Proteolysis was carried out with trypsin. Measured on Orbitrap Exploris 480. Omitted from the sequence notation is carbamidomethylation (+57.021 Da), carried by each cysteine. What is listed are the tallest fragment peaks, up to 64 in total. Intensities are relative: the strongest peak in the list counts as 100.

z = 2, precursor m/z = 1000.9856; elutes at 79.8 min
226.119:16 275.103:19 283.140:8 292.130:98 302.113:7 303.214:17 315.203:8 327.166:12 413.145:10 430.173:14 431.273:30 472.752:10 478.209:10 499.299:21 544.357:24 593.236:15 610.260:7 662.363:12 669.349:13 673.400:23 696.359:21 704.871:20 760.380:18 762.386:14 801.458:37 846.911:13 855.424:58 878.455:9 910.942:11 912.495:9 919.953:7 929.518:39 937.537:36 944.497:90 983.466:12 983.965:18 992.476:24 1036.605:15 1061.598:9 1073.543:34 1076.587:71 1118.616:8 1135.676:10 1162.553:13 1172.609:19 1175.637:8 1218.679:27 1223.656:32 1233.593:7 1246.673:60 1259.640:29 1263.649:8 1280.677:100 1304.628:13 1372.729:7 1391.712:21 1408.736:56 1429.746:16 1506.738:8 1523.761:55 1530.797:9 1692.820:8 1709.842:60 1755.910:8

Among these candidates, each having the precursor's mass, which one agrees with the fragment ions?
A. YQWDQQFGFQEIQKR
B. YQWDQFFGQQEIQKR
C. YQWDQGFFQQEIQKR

C.

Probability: 99%
Peaks accounted for:
1280.677	y10
292.130	b2
1076.587	y8
1709.842	y13
855.424	y13^2+
1408.736	y11
1523.761	y12
929.518	y7
801.458	y6
1223.656	y9
431.273	y3
992.476	prec-NH3^2+
544.357	y4
673.400	y5
1391.712	y11-NH3
696.359	y11-NH3^2+
704.871	y11^2+
275.103	b2-NH3
303.214	y2
593.236	b4
430.173	internal QWD
762.386	y12^2+
846.911	y13-NH3^2+
910.942	y14-NH3^2+
478.209	b3
912.495	y7-NH3
1692.820	y13-NH3
1506.738	y12-NH3
1263.649	y10-NH3
302.113	internal WD